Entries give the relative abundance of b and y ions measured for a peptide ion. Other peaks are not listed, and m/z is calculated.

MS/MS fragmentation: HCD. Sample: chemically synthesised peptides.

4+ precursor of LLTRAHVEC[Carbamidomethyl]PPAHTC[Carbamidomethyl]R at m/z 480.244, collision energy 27
175.119[7] [y1]
227.175[29] [b2]
287.132[5] [y4++]
346.714[17] [b6++]
371.177[3] [y6++]
396.248[8] [b7++]
409.518[6] [y10+++]
419.703[28] [y7++]
436.197[15] [y3]
460.769[6] [b8++]
499.718[14] [y8++]
540.785[15] [b9++]
555.361[3] [b5]
564.240[13] [y9++]
564.600[100] [y14+++]
573.256[11] [y4]
589.311[5] [b10++]
602.295[61] [y15+++]
613.774[14] [y10++]
637.837[2] [b11++]
644.293[4] [y5]
673.356[3] [b12++]
692.420[15] [b6]
741.346[7] [y6]
838.399[9] [y7]
920.531[3] [b8]

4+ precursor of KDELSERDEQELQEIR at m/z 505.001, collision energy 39
175.119[45] [y1]
244.129[12] [b2]
273.156[1] [y4++]
288.203[62] [y2]
329.698[1] [y5++]
373.172[11] [b3]
417.246[50] [y3]
429.719[2] [b7++]
486.256[8] [b4]
487.233[14] [b8++]
545.304[100] [y4]
551.754[28] [b9++]
573.288[2] [b5]
615.784[26] [b10++]
630.301[1] [y15+++]
658.388[16] [y5]
680.305[18] [b11++]
702.330[2] [b6]
722.855[2] [y11++]
787.431[3] [y6]
973.458[3] [b8]
1230.560[2] [b10]

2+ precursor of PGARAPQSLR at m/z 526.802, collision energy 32
155.081[11] [b2]
175.119[100] [y1]
226.119[11] [b3]
288.203[7] [y2]
339.688[8] [b7++]
375.235[4] [y3]
382.220[31] [b4]
383.204[26] [b8++]
414.246[6] [y7++]
439.746[7] [b9++]
449.764[7] [y8++]
453.257[9] [b5]
478.275[9] [y9++]
503.294[6] [y4]
600.346[45] [y5]
671.383[50] [y6]
678.368[15] [b7]
765.400[23] [b8]
878.484[48] [b9]

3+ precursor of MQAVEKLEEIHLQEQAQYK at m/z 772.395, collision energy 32
147.113[25] [y1]
260.106[100] [b2]
310.176[47] [y2]
331.143[83] [b3]
430.212[12] [b4]
438.235[13] [y3]
509.272[16] [y4]
572.791[29] [y9++]
629.333[24] [y10++]
637.330[19] [y5]
654.834[19] [b11++]
711.376[5] [b12++]
758.376[14] [y12++]
766.373[24] [y6]
775.406[9] [b13++]
800.433[14] [b7]
814.918[20] [y13++]
839.927[6] [b14++]
878.965[27] [y14++]
894.432[38] [y7]
903.956[16] [b15++]
929.476[7] [b8]
939.475[11] [b16++]
943.486[35] [y15++]
993.021[24] [y16++]
1003.504[7] [b17++]
1007.516[53] [y8]
1028.539[52] [y17++]
1058.519[15] [b9]
1144.575[36] [y9]
1171.603[15] [b10]
1257.659[10] [y10]
1386.701[9] [y11]
1515.744[7] [y12]

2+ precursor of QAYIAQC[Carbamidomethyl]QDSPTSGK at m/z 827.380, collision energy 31
147.113[8] [y1]
200.103[72] [b2]
204.134[20] [y2]
291.166[26] [y3]
363.166[100] [b3]
392.214[8] [y4]
476.250[9] [b4]
489.267[76] [y5]
547.287[6] [b5]
576.299[57] [y6]
691.326[27] [y7]
819.384[42] [y8]
979.415[49] [y9]
1107.474[30] [y10]
1178.511[81] [y11]
1291.595[27] [y12]
1454.658[17] [y13]

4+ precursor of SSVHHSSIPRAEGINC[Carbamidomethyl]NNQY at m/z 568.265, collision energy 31
175.071[10] [b2]
182.081[38] [y1]
310.140[5] [y2]
318.148[3] [b6++]
361.664[7] [b7++]
411.199[18] [b4]
418.206[13] [b8++]
449.225[8] [b13+++]
524.934[25] [b15+++]
548.258[21] [b5]
578.278[8] [b16+++]
616.292[8] [b17+++]
644.823[12] [b12++]
669.796[3] [y11++]
673.334[99] [b13++]
722.322[10] [b7]
729.876[100] [b14++]
786.898[61] [b15++]
818.381[3] [y14++]
835.406[9] [b8]
866.913[11] [b16++]
923.934[8] [b17++]

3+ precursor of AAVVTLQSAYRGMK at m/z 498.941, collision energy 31
143.081[31] [b2]
147.113[15] [y1]
242.150[35] [b3]
278.153[1] [y2]
335.175[4] [y3]
341.218[2] [b4]
363.192[1] [y6++]
406.708[3] [y7++]
442.266[2] [b5]
470.737[20] [y8++]
491.276[4] [y4]
527.279[33] [y9++]
577.803[100] [y10++]
627.337[80] [y11++]
654.339[12] [y5]
676.871[40] [y12++]
712.390[10] [y13++]
725.376[14] [y6]
770.441[85] [b8]
812.408[63] [y7]
940.467[45] [y8]
1053.551[16] [y9]
1154.599[13] [y10]
1253.667[1] [y11]

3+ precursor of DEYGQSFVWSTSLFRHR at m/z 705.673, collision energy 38
175.119[100] [y1]
245.077[67] [b2]
312.178[17] [y2]
408.140[7] [b3]
465.162[5] [b4]
502.275[15] [y8++]
595.315[40] [y9++]
644.849[27] [y10++]
718.383[32] [y11++]
761.899[63] [y12++]
825.929[17] [y13++]
854.439[79] [y14++]
916.511[6] [y7]
935.971[41] [y15++]
1003.543[9] [y8]
1189.623[9] [y9]